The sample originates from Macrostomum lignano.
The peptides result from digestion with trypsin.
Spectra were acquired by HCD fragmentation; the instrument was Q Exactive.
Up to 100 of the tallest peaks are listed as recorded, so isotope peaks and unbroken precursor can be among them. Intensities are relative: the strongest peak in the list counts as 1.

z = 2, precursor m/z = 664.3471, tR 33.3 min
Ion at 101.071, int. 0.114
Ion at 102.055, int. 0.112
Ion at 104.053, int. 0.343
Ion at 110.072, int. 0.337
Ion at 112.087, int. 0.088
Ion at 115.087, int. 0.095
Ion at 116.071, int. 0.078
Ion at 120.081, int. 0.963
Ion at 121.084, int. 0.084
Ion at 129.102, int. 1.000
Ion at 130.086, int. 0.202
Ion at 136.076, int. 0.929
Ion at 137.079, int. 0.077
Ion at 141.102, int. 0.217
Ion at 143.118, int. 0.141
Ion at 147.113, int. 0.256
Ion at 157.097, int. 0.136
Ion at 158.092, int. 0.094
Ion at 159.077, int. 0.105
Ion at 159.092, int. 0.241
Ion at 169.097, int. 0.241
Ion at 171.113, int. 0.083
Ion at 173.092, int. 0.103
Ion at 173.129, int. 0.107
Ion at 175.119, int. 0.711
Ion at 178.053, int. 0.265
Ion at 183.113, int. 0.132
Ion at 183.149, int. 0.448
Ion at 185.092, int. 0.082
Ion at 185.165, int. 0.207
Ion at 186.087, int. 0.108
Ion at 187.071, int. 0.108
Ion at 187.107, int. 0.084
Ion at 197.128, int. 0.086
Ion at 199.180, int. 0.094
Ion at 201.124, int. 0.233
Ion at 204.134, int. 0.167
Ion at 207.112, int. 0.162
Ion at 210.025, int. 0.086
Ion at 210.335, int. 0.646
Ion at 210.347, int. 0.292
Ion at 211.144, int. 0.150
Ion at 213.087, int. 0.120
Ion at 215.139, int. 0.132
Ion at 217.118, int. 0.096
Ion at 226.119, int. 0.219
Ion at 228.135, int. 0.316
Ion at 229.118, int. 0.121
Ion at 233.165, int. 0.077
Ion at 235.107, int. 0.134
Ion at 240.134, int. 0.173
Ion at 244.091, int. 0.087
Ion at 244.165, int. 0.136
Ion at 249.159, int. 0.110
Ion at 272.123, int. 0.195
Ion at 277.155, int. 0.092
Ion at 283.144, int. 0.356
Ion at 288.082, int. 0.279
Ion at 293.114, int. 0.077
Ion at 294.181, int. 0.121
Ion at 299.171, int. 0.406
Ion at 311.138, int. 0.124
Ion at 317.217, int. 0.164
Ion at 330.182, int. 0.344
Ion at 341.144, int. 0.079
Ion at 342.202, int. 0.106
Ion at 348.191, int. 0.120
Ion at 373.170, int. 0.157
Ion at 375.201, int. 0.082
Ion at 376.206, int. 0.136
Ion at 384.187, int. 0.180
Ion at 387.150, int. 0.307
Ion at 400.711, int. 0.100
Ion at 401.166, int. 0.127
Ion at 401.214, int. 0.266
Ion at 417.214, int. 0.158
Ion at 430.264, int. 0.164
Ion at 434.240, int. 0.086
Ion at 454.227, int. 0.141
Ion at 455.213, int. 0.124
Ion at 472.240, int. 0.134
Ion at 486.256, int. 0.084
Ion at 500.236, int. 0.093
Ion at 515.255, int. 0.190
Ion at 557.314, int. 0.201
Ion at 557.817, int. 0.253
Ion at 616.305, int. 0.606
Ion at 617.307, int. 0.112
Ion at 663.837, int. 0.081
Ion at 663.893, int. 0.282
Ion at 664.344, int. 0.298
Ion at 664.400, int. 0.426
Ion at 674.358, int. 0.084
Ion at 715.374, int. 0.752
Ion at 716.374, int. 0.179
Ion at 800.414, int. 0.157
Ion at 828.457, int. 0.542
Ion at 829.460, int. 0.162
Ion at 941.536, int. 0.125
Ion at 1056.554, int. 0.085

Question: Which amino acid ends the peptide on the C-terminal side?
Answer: R, arginine.

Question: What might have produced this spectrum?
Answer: VGDDLLVTNPER, almost certain

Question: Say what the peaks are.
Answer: a2 (129.10), y6 (715.37), y1 (175.12), y5 (616.31), y7 (828.46), b4 (387.15), p++ (664.34), int GDD (288.08), y3 (401.21), b3 (272.12), y4 (515.26), y3-NH3 (384.19), y6 isotope (716.37), y7 isotope (829.46), b2 (157.10), a5 (472.24), int GDDL (401.17), y8 (941.54), y5 isotope (617.31), imm. E (102.06), int DLL (342.20), y1-NH3 (158.09), b5 (500.24), imm. R-NH3 (112.09), y9 (1056.55), int NPE (341.14)

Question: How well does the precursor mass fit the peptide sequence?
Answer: m/z (calc) = 664.3462; error = +1.3 ppm.